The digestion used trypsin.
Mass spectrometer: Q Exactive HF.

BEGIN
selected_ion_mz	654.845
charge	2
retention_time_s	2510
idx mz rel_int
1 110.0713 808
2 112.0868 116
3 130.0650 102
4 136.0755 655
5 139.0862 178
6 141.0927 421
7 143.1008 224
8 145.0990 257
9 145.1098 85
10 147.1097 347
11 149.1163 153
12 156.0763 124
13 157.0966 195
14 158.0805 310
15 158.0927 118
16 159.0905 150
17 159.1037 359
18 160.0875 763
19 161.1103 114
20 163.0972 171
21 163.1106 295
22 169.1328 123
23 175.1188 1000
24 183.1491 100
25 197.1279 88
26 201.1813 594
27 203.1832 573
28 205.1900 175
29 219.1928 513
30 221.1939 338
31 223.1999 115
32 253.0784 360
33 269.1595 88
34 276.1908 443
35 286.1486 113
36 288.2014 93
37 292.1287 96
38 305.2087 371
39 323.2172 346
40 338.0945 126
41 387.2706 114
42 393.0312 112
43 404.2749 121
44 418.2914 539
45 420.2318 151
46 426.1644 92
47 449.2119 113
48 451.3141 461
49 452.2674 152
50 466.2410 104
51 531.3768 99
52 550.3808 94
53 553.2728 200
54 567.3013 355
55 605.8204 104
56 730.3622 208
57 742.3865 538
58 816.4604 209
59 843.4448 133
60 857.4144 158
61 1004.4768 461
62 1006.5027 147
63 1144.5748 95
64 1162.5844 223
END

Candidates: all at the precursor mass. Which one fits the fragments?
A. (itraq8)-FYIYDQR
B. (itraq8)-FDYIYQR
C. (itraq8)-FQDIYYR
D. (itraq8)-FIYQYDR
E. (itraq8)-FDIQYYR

Select B ((itraq8)-FDYIYQR). Count the b and y ions that match: 3 for A, 8 for B, 2 for C, 2 for D and 4 for E.

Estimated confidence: confident
Fragment assignments:
175.1188 → y1
466.2410 → y3
742.3865 → y5
857.4144 → y6
567.3013 → b2
730.3622 → b3
843.4448 → b4
1006.5027 → b5
158.0927 → y1-NH3
286.1486 → y2-NH3
449.2119 → y3-NH3
112.0868 → imm. R-NH3
136.0755 → imm. Y
305.2087 → cleaved tag